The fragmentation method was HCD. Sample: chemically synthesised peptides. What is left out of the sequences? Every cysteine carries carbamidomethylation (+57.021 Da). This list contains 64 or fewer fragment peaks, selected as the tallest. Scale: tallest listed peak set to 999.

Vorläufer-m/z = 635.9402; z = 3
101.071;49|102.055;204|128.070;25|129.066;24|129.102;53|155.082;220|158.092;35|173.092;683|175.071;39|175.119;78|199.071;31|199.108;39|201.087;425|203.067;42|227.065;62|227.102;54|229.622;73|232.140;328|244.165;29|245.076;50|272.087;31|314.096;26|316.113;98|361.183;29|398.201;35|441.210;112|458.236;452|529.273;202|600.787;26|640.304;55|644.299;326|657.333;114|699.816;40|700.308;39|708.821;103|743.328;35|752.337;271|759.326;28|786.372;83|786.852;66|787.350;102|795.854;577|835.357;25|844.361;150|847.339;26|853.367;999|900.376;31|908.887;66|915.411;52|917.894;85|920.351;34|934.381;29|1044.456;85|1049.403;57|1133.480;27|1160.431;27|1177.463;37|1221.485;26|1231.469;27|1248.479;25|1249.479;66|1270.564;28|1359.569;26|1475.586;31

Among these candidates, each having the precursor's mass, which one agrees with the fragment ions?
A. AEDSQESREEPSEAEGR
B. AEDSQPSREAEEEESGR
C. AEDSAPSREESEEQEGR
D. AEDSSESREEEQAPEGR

AEDSSESREEEQAPEGR, candidate D.

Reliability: near certain
Peak annotations:
175.119,y1
232.140,y2
361.183,y3
458.236,y4
229.622,y4 2+
529.273,y5
657.333,y6
786.372,y7
915.411,y8
1044.456,y9
600.787,y10 2+
644.299,y11 2+
708.821,y12 2+
752.337,y13 2+
795.854,y14 2+
853.367,y15 2+
917.894,y16 2+
201.087,b2
316.113,b3
1249.479,b11
158.092,y1-NH3
441.210,y4-NH3
640.304,y6-NH3
1270.564,y11-NH3
699.816,y12-H2O 2+
700.308,y12-NH3 2+
743.328,y13-H2O 2+
786.852,y14-H2O 2+
844.361,y15-H2O 2+
908.887,y16-H2O 2+
1231.469,b11-H2O
173.092,a2
1221.485,a11
175.071,SS internal
199.108,PE-CO internal
203.067,DS internal
227.065,ED-H2O internal
227.102,PE internal
245.076,ED internal
101.071,imm(Q)
102.055,imm(E)
787.350,y14-H2O 2+ 13C